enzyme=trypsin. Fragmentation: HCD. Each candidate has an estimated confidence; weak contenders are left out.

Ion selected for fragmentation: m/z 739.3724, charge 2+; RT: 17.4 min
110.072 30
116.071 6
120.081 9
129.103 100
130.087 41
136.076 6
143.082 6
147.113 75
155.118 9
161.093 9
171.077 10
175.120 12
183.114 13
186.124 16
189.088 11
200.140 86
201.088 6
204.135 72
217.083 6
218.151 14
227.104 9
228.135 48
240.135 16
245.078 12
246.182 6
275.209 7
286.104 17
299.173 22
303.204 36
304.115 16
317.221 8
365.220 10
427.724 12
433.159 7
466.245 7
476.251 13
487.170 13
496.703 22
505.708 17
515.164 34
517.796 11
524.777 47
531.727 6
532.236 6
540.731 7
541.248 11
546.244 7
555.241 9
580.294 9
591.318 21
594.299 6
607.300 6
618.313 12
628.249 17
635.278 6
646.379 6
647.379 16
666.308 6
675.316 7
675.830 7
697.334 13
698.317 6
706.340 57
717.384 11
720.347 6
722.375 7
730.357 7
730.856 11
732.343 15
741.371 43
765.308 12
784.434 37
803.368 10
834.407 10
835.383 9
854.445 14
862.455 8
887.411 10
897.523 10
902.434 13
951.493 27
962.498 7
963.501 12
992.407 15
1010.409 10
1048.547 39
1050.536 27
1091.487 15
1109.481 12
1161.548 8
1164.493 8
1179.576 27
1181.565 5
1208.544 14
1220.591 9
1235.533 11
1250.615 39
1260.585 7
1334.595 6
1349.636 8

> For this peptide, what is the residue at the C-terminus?
The residue is lysine (K).

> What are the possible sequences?
NLAESTTDEELKK
Confidence: 99%

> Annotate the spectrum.
y1-18 at 129.103; y1-17 at 130.087; y1 at 147.113; a2 at 200.140; b2 at 228.135; y2 at 275.209; b3 at 299.173; y5 at 646.379; parent-17^2+ at 730.856; y7 at 862.455; y8 at 963.501; y9 at 1050.536; y10 at 1179.576; y11 at 1250.615

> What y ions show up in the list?
y1, y2, y5, y7, y8, y9, y10 and y11.